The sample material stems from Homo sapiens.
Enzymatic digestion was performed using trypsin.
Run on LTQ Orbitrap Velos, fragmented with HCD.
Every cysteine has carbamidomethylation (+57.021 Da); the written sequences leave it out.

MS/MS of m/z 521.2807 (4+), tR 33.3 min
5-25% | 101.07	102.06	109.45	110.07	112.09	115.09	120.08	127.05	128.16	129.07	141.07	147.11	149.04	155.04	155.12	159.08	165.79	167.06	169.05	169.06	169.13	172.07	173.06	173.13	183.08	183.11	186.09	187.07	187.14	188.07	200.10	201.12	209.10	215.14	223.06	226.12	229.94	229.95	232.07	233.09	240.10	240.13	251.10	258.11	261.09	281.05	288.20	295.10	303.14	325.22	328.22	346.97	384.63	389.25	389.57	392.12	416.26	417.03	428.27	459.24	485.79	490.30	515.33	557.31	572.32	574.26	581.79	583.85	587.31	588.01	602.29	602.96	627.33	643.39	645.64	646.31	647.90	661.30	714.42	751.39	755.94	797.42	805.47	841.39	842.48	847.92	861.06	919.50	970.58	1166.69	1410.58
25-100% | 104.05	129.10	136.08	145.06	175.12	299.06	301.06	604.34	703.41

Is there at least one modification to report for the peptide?
None.

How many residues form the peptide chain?
Residue count: 19.

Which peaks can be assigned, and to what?
175.12 = y1 +R; 288.20 = y2 +I; 416.26 = y3 +Q; 515.33 = y4 +V; 643.39 = y5 +Q; 714.42 = y6 +A; 842.48 = y7 +Q; 970.58 = y8 +K; 485.79 = y8^2+; 1166.69 = y10 +PV; 583.85 = y10^2+; 389.57 = y10^3+; 647.90 = y11^2+ +K; 755.94 = y13^2+ +TD; 805.47 = y14^2+ +V; 173.06 = b2 +DG; 155.04 = b2-18; 145.06 = a2; 325.22 = internal-KPV; 101.07 = imm. Q; 102.06 = imm. E; 112.09 = imm. R-17

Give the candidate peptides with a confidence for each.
{"DGNGEVTDKPVKQAQVQIR": "very strong, 99%"}